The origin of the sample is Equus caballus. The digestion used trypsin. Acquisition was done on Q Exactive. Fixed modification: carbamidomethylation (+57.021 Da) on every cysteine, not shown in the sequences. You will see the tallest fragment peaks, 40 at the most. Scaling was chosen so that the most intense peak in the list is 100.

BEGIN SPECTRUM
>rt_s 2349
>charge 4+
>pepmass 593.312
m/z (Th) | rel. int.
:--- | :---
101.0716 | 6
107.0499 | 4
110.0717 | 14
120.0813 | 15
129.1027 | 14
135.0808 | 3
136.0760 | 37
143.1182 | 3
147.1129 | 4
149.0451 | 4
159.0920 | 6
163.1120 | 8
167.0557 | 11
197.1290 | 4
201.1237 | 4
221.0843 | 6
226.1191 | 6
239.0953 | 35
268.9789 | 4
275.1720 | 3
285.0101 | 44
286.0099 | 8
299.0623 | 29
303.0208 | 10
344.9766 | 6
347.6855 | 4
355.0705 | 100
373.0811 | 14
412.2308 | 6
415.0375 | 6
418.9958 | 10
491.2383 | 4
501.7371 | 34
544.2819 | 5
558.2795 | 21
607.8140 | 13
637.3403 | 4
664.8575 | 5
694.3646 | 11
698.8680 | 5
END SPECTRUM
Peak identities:
147.1129 → y1
275.1720 → y3
412.2308 → y4
637.3403 → y6
694.3646 → y7
347.6855 → y7++
501.7371 → b8++
558.2795 → b9++
607.8140 → b10++
129.1027 → y1-H2O
698.8680 → b12-H2O++
491.2383 → int(PQHAG)
101.0716 → Imm-Q
110.0717 → Imm-H
136.0760 → Imm-Y
159.0920 → Imm-W
Best match: AQHRHWADLVLSYVGPQHAGK (fairly high)
Molecular formula: C107H160N34O28
Explained intensity: 35%
Bond coverage: 8 of 20
Protein match: Alpha-1-B glycoprotein (A1BG, F6VJR6)
Location: 458-478
Protein's organism: Equus caballus